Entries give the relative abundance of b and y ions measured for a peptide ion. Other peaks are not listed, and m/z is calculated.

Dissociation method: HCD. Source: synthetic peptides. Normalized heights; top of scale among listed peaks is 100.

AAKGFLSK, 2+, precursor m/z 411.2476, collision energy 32
143.08(20%) = b2
147.11(40%) = y1
234.14(52%) = y2
271.18(3%) = b3
328.20(6%) = b4
338.19(3%) = b7++
340.21(30%) = y6++
347.23(18%) = y3
375.73(26%) = y7++
475.27(14%) = b5
494.30(10%) = y4
551.32(100%) = y5
588.35(11%) = b6
675.38(8%) = b7
679.41(46%) = y6
750.45(13%) = y7

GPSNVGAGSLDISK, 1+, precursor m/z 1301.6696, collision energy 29
234.14(4%) = y2
347.23(7%) = y3
356.16(4%) = b4
455.22(16%) = b5
462.26(8%) = y4
512.25(3%) = b6
575.34(11%) = y5
583.28(8%) = b7
640.30(3%) = b8
662.37(21%) = y6
719.39(57%) = y7
727.34(8%) = b9
790.43(24%) = y8
840.42(11%) = b10
847.45(100%) = y9
946.52(26%) = y10
955.45(54%) = b11
1060.56(19%) = y11
1068.53(28%) = b12
1147.60(14%) = y12
1155.56(14%) = b13
1244.65(7%) = y13

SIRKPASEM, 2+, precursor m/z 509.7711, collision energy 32
150.06(84%) = y1
201.12(18%) = b2
279.10(11%) = y2
327.21(16%) = b6++
357.22(39%) = b3
366.13(11%) = y3
370.72(25%) = b7++
409.71(5%) = y7++
435.25(100%) = b8++
485.32(65%) = b4
534.22(18%) = y5
582.37(8%) = b5
653.41(93%) = b6
662.32(8%) = y6
740.44(34%) = b7
818.42(26%) = y7
869.48(52%) = b8

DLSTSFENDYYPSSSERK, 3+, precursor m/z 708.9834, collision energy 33
147.11(2%) = y1
229.12(36%) = b2
303.21(6%) = y2
316.15(8%) = b3
347.18(1%) = y6++
395.71(23%) = y7++
417.20(1%) = b4
432.26(2%) = y3
477.24(4%) = y8++
519.29(5%) = y4
558.77(1%) = y9++
606.32(7%) = y5
616.28(1%) = y10++
673.30(4%) = y11++
693.35(12%) = y6
737.83(6%) = y12++
780.34(1%) = b7
790.41(100%) = y7
811.36(6%) = y13++
854.88(9%) = y14++
905.40(4%) = y15++
948.92(10%) = y16++
953.47(22%) = y8
1009.41(1%) = b9
1116.53(11%) = y9
1231.56(6%) = y10
1345.60(7%) = y11
1474.64(4%) = y12
1621.71(1%) = y13

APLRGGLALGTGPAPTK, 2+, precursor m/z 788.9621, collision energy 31
147.11(20%) = y1
169.10(7%) = b2
248.16(11%) = y2
282.18(2%) = b3
345.21(100%) = y3
416.25(2%) = y4
438.28(12%) = b4
495.30(3%) = b5
513.30(18%) = y5
532.81(8%) = b12++
552.33(3%) = b6
570.32(24%) = y6
581.34(3%) = b13++
616.86(7%) = b14++
665.41(4%) = b7
671.37(8%) = y7
715.91(3%) = b16++
728.39(17%) = y8
736.45(12%) = b8
753.44(3%) = y16++
841.48(8%) = y9
849.53(24%) = b9
906.55(11%) = b10
912.51(9%) = y10
1007.60(20%) = b11
1064.62(30%) = b12
1139.64(11%) = y13
1232.71(83%) = b14
1430.81(3%) = b16

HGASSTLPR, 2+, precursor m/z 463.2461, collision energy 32
175.12(4%) = y1
195.09(37%) = b2
266.12(8%) = b3
272.17(6%) = y2
353.16(2%) = b4
385.26(2%) = y3
440.19(1%) = b5
486.30(3%) = y4
541.24(2%) = b6
573.34(6%) = y5
654.32(4%) = b7
660.37(20%) = y6
731.40(34%) = y7
751.37(1%) = b8
788.43(100%) = y8

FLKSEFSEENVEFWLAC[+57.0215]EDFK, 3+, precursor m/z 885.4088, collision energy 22
147.11(10%) = y1
261.16(8%) = b2
294.18(13%) = y2
389.25(4%) = b3
409.21(9%) = y3
534.74(12%) = y8++
538.25(12%) = y4
605.33(5%) = b5
606.28(22%) = b10++
608.28(13%) = y9++
655.82(20%) = b11++
698.28(42%) = y5
720.34(16%) = b12++
752.40(9%) = b6
769.32(100%) = y6
793.87(16%) = b13++
882.40(63%) = y7
886.91(89%) = b14++
943.45(11%) = b15++
968.47(7%) = b8
1068.48(47%) = y8
1097.52(8%) = b9
1211.56(10%) = b10
1215.55(32%) = y9
1310.63(6%) = b11
1344.59(24%) = y10
1439.67(9%) = b12

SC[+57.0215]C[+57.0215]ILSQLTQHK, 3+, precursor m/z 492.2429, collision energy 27
147.11(13%) = y1
248.07(38%) = b2
257.14(3%) = y4++
284.17(7%) = y2
313.68(3%) = y5++
408.10(11%) = b3
421.23(13%) = y7++
477.77(27%) = y8++
513.28(29%) = y4
521.18(17%) = b4
534.31(21%) = y9++
614.33(100%) = y10++
626.36(26%) = y5
634.27(10%) = b5
694.34(18%) = y11++
754.42(9%) = y6
841.45(30%) = y7
954.54(24%) = y8

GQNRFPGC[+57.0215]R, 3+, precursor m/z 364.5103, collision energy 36
175.12(44%) = y1
186.09(12%) = b2
228.62(2%) = b4++
245.12(12%) = y4++
302.15(1%) = b5++
335.15(11%) = y2
392.17(48%) = y3
396.70(5%) = y6++
453.72(26%) = y7++
456.23(18%) = b4
489.22(100%) = y4
603.30(1%) = b5
636.29(17%) = y5